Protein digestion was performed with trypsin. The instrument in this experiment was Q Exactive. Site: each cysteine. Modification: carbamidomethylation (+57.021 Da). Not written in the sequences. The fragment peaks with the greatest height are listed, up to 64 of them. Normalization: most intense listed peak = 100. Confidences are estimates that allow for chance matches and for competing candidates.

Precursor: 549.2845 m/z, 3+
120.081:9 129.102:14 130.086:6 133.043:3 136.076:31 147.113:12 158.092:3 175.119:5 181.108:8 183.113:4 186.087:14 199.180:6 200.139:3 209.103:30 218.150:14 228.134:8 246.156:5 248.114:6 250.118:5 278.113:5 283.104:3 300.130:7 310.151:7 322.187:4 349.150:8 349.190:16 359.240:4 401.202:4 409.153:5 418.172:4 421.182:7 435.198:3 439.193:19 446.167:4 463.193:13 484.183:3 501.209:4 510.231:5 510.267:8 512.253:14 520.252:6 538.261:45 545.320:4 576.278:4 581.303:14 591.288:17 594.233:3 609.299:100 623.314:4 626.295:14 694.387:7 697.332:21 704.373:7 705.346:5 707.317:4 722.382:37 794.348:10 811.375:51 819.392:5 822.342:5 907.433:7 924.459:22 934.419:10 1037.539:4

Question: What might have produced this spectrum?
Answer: HATEVAILNANYMAK
ID confidence: 99%

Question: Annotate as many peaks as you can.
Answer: 609.299 [b6], 811.375 [y7], 538.261 [b5], 722.382 [b7], 136.076 [Y immonium], 209.103 [b2], 924.459 [y8], 697.332 [y6], 439.193 [b4], 591.288 [b6-H2O], 349.190 [y3], 512.253 [y4], 129.102 [y1-H2O], 581.303 [a6], 626.295 [y5], 186.087 [int. NA], 218.150 [y2], 463.193 [int. NANY], 147.113 [y1], 794.348 [y7-NH3], 510.267 [a5], 228.134 [int. LN], 349.150 [int. ANY], 181.108 [a2], 694.387 [a7], 300.130 [int. NAN], 310.151 [b3], 704.373 [b7-H2O], 907.433 [y8-NH3], 421.182 [b4-H2O], 520.252 [b5-H2O], 130.086 [y1-NH3], 248.114 [y4-NH3^2], 250.118 [int. NY-CO], 409.153 [int. NYM], 278.113 [int. NY], 401.202 [int. ATEV], 1037.539 [y9], 200.139 [y2-H2O], 158.092 [int. NA-CO]

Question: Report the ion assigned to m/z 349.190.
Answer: What appears at m/z 349.190 is y3, namely the last 3 residues (MAK), charge 1+.

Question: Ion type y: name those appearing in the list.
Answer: y1, y2, y3, y4, y5, y6, y7, y8 and y9.